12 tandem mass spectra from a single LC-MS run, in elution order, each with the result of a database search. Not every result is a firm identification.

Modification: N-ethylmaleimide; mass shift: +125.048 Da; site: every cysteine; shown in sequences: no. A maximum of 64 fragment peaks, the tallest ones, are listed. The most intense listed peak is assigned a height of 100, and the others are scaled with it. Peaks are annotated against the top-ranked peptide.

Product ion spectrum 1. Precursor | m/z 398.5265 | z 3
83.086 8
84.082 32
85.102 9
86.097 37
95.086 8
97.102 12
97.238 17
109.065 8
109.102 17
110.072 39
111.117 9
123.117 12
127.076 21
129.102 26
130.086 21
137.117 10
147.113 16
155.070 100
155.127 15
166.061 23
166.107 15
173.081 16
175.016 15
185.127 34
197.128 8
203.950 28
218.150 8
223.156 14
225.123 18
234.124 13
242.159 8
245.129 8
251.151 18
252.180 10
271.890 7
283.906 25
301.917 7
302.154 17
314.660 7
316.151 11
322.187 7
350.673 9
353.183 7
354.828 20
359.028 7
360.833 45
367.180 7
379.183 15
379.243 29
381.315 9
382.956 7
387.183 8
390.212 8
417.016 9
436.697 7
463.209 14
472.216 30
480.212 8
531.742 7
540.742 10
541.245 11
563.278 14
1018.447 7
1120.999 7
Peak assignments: 147.11 y1 | 218.15 y2 | 563.28 y6 | 350.67 y7++ | 379.18 y8++ | 436.70 y9++ | 472.22 y10++ | 540.74 y11++ | 360.83 y11+++ | 251.15 b2 | 322.19 b3 | 316.15 b6++ | 129.10 y1-H2O | 130.09 y1-NH3 | 463.21 y10-H2O++ | 531.74 y11-H2O++ | 223.16 a2 | 84.08 K-NH3 immonium | 86.10 L/I immonium | 110.07 H immonium | 541.25 y11++ 13C
Matches: {"LHAN[Deamidated]GHSNGSAK": "confident, 99%"}
Elemental formula: C48H76N18O18
Bonds covered: 8 of 11
From protein: Inositol-3-phosphate synthase (Inos, O97477)
Neutral mass: 1192.558 Da

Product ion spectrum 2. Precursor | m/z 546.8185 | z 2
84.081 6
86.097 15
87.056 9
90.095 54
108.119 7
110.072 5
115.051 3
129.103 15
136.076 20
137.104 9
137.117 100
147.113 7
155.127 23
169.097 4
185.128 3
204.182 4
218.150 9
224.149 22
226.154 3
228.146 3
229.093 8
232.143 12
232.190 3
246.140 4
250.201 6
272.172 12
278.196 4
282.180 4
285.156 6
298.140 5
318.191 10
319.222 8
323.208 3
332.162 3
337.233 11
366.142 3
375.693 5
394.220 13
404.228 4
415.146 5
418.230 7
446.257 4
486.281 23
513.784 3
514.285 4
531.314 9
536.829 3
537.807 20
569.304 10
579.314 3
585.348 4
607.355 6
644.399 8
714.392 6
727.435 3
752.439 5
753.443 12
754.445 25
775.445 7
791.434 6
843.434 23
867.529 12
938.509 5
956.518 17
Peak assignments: 155.13 y1 | 318.19 y2 | 486.28 y4 | 585.35 y5 | 714.39 y6 | 843.43 y7 | 956.52 y8 | 250.20 b2 | 607.36 b5 | 775.45 b7 | 938.51 b8 | 137.12 y1-H2O | 232.19 b2-H2O | 537.81 precursor-H2O++ | 332.16 PAY internal | 86.10 L/I immonium | 136.08 Y immonium
Matches: {"K[Label:13C(6)15N(2)]LEEVPAYK[Label:13C(6)15N(2)]": "confident, 99%"}
Elemental formula: C38[13C]12H81N7[15N]4O15
Bonds covered: 7 of 8
From protein: GH11341p (Rpn5, Q9V3Z4)
Neutral mass: 1091.622 Da

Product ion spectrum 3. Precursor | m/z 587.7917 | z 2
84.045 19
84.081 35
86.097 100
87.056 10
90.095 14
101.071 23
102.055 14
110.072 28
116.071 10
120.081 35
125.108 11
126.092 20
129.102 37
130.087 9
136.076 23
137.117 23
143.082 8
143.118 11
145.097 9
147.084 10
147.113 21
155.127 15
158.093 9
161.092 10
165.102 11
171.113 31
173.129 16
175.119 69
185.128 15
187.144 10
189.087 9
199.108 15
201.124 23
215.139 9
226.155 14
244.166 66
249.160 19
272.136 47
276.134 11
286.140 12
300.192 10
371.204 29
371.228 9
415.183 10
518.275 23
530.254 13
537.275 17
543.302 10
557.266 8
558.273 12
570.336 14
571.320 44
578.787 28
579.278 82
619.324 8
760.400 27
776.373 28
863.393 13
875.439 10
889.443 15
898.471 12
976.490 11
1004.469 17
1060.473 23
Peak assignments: 147.11 y1 | 244.17 y2 | 760.40 y7 | 889.44 y8 | 1004.47 y9 | 171.11 b1 | 286.14 b2 | 415.18 b3 | 129.10 y1-H2O | 130.09 y1-NH3 | 226.16 y2-H2O | 143.12 a1 | 578.79 precursor-H2O++ | 579.28 precursor-NH3++ | 84.05 E-H2O immonium | 84.08 K-NH3 immonium | 87.06 N immonium | 102.06 E immonium | 120.08 F immonium
Matches: {"[Acetyl]-KDEPNFSAPK": "leaning, 80%", "K[Acetyl]DEPNFSAPK": "doubtful, 10%"}
From protein: Nuclear pore complex protein Nup50 (Nup50, Q7K0D8)
Neutral mass: 1173.569 Da

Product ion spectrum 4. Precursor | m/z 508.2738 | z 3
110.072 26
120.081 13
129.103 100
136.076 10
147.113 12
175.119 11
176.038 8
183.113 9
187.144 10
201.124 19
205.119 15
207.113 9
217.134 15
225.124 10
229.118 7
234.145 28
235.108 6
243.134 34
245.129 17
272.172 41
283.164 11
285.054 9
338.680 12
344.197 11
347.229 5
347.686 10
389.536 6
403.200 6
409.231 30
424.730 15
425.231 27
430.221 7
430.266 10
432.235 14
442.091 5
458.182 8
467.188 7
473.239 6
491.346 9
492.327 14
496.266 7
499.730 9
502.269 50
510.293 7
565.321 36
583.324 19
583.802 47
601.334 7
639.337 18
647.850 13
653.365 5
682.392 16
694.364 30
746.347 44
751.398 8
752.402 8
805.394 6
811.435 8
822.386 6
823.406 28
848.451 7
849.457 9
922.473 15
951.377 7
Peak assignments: 175.12 y1 | 272.17 y2 | 409.23 y3 | 205.12 y3++ | 565.32 y5 | 283.16 y5++ | 694.36 y6 | 347.69 y6++ | 823.41 y7 | 922.47 y8 | 583.80 y10++ | 389.54 y10+++ | 647.85 y11++ | 432.24 y11+++ | 229.12 b2 | 601.33 b5 | 338.68 y6-H2O++ | 805.39 y7-H2O | 403.20 y7-H2O++ | 639.34 y11-NH3++ | 583.32 b5-H2O | 682.39 b6-H2O | 811.44 b7-H2O | 201.12 a2 | 502.27 precursor-H2O+++ | 217.13 PF-CO internal | 245.13 PF internal | 344.20 PFV internal | 473.24 PFVE internal | 110.07 H immonium | 120.08 F immonium
Matches: {"Q[Deamidated]VKPFVEEGVHPR": "confident, 99%"}
Elemental formula: C69H107N19O20
Bonds covered: 9 of 12
From protein: T-complex protein 1 subunit eta (CCT7, Q9VHL2)
Neutral mass: 1521.800 Da

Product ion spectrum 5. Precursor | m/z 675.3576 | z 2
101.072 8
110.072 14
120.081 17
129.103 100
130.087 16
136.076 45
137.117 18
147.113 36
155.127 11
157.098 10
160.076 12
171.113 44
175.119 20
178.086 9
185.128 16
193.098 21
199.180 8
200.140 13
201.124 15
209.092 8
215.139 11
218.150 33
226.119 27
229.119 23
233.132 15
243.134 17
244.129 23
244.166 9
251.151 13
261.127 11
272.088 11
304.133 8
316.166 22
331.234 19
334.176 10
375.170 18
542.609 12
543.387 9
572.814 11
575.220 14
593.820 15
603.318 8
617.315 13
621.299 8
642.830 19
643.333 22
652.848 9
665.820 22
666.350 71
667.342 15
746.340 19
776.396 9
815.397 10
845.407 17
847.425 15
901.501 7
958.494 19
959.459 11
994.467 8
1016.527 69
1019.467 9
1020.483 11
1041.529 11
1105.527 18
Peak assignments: 147.11 y1 | 218.15 y2 | 331.23 y3 | 543.39 y5 | 901.50 y8 | 1016.53 y9 | 572.81 y10++ | 334.18 b2 | 1019.47 b8 | 129.10 y1-H2O | 130.09 y1-NH3 | 200.14 y2-H2O | 201.12 y2-NH3 | 316.17 b2-H2O | 178.09 a1 | 666.35 precursor-H2O++ | 136.08 Y immonium
Matches: {"[Acetyl]-YKDNEDIVIAK": "fairly confident, 90%"}
Elemental formula: C60H96N14O21
Bonds covered: 7 of 10
From protein: Protein disulfide-isomerase (Pdi, P54399)
Neutral mass: 1348.701 Da

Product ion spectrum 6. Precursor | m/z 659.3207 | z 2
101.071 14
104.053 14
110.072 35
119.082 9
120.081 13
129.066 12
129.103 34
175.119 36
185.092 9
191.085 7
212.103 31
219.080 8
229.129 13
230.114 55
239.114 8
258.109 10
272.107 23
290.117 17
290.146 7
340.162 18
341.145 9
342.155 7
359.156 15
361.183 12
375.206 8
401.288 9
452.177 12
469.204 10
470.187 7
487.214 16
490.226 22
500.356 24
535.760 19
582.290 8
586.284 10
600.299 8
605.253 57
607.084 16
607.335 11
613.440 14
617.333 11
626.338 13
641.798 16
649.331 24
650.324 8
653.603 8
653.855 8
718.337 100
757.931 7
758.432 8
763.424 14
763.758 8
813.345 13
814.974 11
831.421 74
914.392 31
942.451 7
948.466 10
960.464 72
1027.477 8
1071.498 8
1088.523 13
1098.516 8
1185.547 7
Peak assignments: 175.12 y1 | 290.15 y2 | 361.18 y3 | 490.23 y4 | 605.25 y5 | 718.34 y6 | 831.42 y7 | 960.46 y8 | 1088.52 y9 | 129.07 b2 | 230.11 b3 | 487.21 b5 | 600.30 b6 | 942.45 y8-H2O | 1071.50 y9-NH3 | 535.76 y9-H2O++ | 586.28 y10-H2O++ | 212.10 b3-H2O | 340.16 b4-H2O | 341.15 b4-NH3 | 469.20 b5-H2O | 470.19 b5-NH3 | 582.29 b6-H2O | 101.07 a2 | 258.11 QQ[Deamidated] internal | 359.16 TQQ[Deamidated] internal
Matches: {"GATQQ[Deamidated]ILDEADR": "confident, 99%"}
Elemental formula: C53H88N16O23
Bonds covered: 10 of 11
From protein: T-complex protein 1 subunit beta (CCT2, Q9W392)
Neutral mass: 1316.627 Da

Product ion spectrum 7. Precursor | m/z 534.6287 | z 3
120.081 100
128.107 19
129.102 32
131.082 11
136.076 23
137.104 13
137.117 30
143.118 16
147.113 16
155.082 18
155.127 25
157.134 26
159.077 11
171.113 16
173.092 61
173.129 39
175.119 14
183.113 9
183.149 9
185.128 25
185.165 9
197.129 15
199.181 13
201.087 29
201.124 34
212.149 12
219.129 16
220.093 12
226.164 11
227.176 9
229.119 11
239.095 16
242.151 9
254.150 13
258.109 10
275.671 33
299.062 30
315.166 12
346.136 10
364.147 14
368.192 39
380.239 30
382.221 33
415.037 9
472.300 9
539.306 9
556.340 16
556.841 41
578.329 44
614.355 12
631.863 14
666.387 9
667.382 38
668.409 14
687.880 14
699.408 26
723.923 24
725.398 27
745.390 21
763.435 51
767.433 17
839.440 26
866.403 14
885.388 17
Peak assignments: 155.13 y1 | 212.15 y2 | 472.30 y4 | 666.39 y6 | 763.44 y7 | 382.22 y7++ | 254.15 b2 | 368.19 b3 | 578.33 b5 | 725.40 b6 | 839.44 b7 | 137.12 y1-H2O | 120.08 F immonium
Matches: {"SR[Label:13C(6)15N(4)]NPLFNPGHIFGK[Label:13C(6)15N(2)]": "confident, 99%"}
Elemental formula: C61[13C]12H110N16[15N]6O18
Bonds covered: 9 of 13
From protein: Complex I assembly factor Egm, mitochondrial (Egm, Q5U117)
Neutral mass: 1600.864 Da

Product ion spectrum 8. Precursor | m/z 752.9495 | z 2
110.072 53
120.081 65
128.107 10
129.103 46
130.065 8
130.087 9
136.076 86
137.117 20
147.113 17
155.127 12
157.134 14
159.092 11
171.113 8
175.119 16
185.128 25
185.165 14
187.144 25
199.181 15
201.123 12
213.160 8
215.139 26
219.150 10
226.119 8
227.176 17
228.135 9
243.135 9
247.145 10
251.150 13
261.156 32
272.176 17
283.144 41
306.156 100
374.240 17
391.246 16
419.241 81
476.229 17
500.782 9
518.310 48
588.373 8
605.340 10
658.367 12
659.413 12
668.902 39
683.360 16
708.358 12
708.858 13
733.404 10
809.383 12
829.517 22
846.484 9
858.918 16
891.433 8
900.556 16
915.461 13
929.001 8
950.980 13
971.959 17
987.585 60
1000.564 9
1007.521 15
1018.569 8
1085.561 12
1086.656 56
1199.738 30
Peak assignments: 147.11 y1 | 261.16 y2 | 374.24 y3 | 588.37 y5 | 659.41 y6 | 829.52 y8 | 900.56 y9 | 987.59 y10 | 1086.66 y11 | 1199.74 y12 | 668.90 y13++ | 306.16 b3 | 419.24 b4 | 518.31 b5 | 605.34 b6 | 733.40 b8 | 846.48 b9 | 1018.57 b11 | 129.10 y1-H2O | 130.09 y1-NH3 | 658.37 b7-H2O | 1000.56 b11-H2O | 500.78 b11-H2O++ | 391.25 a4 | 157.13 IA-CO internal | 171.11 GI internal | 185.13 IA internal | 185.17 LV-CO internal | 187.14 TL-CO internal | 199.18 LI-CO internal | 213.16 LV internal | 215.14 TL internal | 227.18 LI internal | 228.14 IN internal | 251.15 HL internal | 110.07 H immonium
Matches: {"[Delta:H(2)C(2)]-AAHLVSAGIATLINK": "fairly confident, 85%"}
Bonds covered: 13 of 14
Neutral mass: 1503.884 Da

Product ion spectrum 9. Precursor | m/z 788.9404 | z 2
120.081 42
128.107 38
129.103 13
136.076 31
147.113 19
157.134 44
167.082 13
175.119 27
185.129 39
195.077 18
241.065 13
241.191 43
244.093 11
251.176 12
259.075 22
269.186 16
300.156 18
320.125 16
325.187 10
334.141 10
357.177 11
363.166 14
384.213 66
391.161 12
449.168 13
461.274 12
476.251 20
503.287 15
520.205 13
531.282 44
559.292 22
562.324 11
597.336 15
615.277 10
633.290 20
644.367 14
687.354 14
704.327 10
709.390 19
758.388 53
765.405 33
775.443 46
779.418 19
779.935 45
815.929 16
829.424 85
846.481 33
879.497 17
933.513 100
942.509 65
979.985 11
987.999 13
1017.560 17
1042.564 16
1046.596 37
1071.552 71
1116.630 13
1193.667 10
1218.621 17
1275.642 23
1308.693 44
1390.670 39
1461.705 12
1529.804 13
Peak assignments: 175.12 y1 | 775.44 y7 | 846.48 y8 | 933.51 y9 | 1046.60 y10 | 1193.67 y11 | 597.34 y11++ | 1308.69 y12 | 269.19 b2 | 384.21 b3 | 531.28 b4 | 644.37 b5 | 251.18 b2-H2O | 128.11 a1 | 241.19 a2 | 503.29 a4 | 779.94 precursor-H2O++ | 120.08 F immonium
Matches: {"[Acetyl]-LIDFLSAGSTNLKR": "leaning, 80%"}
Neutral mass: 1575.866 Da

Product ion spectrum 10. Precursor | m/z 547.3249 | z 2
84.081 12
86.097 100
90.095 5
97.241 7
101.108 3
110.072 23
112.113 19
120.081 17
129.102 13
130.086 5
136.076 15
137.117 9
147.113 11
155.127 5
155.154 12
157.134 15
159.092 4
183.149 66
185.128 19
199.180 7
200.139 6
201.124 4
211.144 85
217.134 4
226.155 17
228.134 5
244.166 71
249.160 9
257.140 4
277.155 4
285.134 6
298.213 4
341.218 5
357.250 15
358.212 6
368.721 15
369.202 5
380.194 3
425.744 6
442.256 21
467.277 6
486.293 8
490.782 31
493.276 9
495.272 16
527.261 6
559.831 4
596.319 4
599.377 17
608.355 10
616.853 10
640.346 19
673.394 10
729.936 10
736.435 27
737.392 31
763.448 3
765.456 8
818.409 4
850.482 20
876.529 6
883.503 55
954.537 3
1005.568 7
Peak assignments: 147.11 y1 | 244.17 y2 | 357.25 y3 | 486.29 y4 | 599.38 y5 | 736.44 y6 | 368.72 y6++ | 883.50 y7 | 442.26 y7++ | 954.54 y8 | 211.14 b2 | 358.21 b3 | 495.27 b4 | 608.36 b5 | 737.39 b6 | 369.20 b6++ | 850.48 b7 | 425.74 b7++ | 129.10 y1-H2O | 130.09 y1-NH3 | 226.16 y2-H2O | 112.11 a1 | 183.15 a2 | 467.28 a4 | 257.14 FH-CO internal | 285.13 FH internal | 380.19 HLE internal | 493.28 HLEL internal | 527.26 FHLE internal | 84.08 K-NH3 immonium | 86.10 L/I immonium | 101.11 K immonium | 110.07 H immonium | 120.08 F immonium
Matches: {"[Delta:H(2)C(2)]-IAFHLELPK": "leaning, 80%"}
Neutral mass: 1092.635 Da

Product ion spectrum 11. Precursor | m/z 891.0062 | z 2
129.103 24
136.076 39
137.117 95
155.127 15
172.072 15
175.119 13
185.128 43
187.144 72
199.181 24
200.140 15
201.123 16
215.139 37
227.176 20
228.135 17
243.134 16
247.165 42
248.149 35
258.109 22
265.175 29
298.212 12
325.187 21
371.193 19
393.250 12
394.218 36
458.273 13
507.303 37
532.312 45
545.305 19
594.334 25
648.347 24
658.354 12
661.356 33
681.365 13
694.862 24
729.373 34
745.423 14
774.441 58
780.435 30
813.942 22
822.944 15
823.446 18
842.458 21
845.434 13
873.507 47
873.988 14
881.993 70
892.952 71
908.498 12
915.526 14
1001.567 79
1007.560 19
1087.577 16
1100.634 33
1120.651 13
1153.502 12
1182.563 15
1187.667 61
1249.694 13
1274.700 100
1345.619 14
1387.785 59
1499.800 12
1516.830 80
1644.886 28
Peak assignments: 185.13 y1 | 298.21 y2 | 532.31 y4 | 661.36 y5 | 774.44 y6 | 873.51 y7 | 1001.57 y8 | 1100.63 y9 | 1187.67 y10 | 1274.70 y11 | 1387.79 y12 | 1516.83 y13 | 1644.89 y14 | 822.94 y14++ | 265.18 b2 | 394.22 b3 | 507.30 b4 | 594.33 b5 | 681.37 b6 | 780.44 b7 | 908.50 b8 | 1007.56 b9 | 1120.65 b10 | 1249.69 b11 | 1499.80 y13-NH3 | 813.94 y14-H2O++ | 247.17 b2-H2O | 248.15 b2-NH3 | 881.99 precursor-H2O++ | 200.14 VQ-CO internal | 201.12 LS internal | 215.14 EL-CO internal | 228.14 VQ internal | 243.13 EL internal | 258.11 QE internal | 371.19 QEL internal | 823.45 y14++ 13C
Matches: {"K[Label:13C(6)15N(2)]QELSSVQVLESFIR[Label:13C(6)15N(4)]": "confident, 99%"}
Elemental formula: C66[13C]12H131N15[15N]6O25
Bonds covered: 13 of 14
From protein: LD05247p (Dmel\CG8839, Q7K2E1)
Neutral mass: 1779.998 Da

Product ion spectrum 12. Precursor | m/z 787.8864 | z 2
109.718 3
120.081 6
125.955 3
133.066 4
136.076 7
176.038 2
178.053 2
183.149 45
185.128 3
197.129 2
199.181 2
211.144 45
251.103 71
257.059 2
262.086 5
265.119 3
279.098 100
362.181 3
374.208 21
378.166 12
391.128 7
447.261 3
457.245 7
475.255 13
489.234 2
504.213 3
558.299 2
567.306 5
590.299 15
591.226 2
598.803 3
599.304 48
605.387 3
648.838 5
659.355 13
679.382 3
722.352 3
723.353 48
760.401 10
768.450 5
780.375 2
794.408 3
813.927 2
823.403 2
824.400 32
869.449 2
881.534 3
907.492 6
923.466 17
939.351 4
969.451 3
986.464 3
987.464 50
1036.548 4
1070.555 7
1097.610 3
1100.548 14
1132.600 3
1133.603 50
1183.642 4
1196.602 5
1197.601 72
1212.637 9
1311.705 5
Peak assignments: 185.13 y1 | 723.35 y5 | 824.40 y6 | 987.46 y7 | 1100.55 y8 | 1197.60 y9 | 599.30 y9++ | 648.84 y10++ | 279.10 b2 | 378.17 b3 | 659.36 y5-CH4SO | 760.40 y6-CH4SO | 923.47 y7-CH4SO | 969.45 y7-H2O | 1036.55 y8-CH4SO | 1133.60 y9-CH4SO | 567.31 y9-CH4SO++ | 590.30 y9-H2O++ | 251.10 a2 | 183.15 PL-CO internal | 197.13 VP internal | 211.14 PL internal | 265.12 YT internal | 374.21 PLY internal | 475.26 PLYT internal | 120.08 F immonium | 136.08 Y immonium
Matches: {"DYVPLYTPFFM[Oxidation]R[Label:13C(6)15N(4)]": "confident, 99%"}
Elemental formula: C70[13C]6H105N11[15N]4O19S
Bonds covered: 7 of 11
From protein: serine--tRNA ligase (SerRS, Q9VQL1)
Neutral mass: 1573.758 Da

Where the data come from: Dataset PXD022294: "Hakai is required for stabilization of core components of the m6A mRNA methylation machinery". Sample species: Drosophila melanogaster. Sample details: strain: S2R+; material: cells; silac mix: Hakai knockdown (heavy) vs lacZ control knockdown (light), forward. Proteolysis was carried out with trypsin. Tandem mass spectra were obtained on Q Exactive Plus by means of HCD fragmentation.